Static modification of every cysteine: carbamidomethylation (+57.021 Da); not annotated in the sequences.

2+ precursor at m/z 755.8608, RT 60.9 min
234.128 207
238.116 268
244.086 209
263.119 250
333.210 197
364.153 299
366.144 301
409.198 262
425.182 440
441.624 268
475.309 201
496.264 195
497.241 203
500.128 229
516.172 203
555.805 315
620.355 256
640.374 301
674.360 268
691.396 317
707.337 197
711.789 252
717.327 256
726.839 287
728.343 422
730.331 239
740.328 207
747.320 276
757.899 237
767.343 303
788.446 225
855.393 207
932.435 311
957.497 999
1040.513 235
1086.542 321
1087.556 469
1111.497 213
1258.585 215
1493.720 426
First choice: NFYESDGPGANLVK 0.60
Precursor neutral mass: 1509.707 Da
Explained peaks:
234.128 207 a2
238.116 268 none
244.086 209 none
263.119 250 none
333.210 197 none
364.153 299 none
366.144 301 none
409.198 262 none
425.182 440 b3
441.624 268 none
475.309 201 none
496.264 195 none
497.241 203 none
500.128 229 none
516.172 203 none
555.805 315 none
620.355 256 none
640.374 301 none
674.360 268 none
691.396 317 none
707.337 197 none
711.789 252 none
717.327 256 none
726.839 287 none
728.343 422 none
730.331 239 none
740.328 207 none
747.320 276 none
757.899 237 none
767.343 303 none
788.446 225 none
855.393 207 none
932.435 311 none
957.497 999 y10
1040.513 235 none
1086.542 321 y11
1087.556 469 none
1111.497 213 none
1258.585 215 none
1493.720 426 none

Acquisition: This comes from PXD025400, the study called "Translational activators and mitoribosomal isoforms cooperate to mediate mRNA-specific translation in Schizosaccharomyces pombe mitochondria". Biological source: Schizosaccharomyces pombe 927. Experimental condition: material: mitochondria; extract: anti-cMyc immunoprecipitate. enzyme=trypsin. Instrument = timsTOF Pro.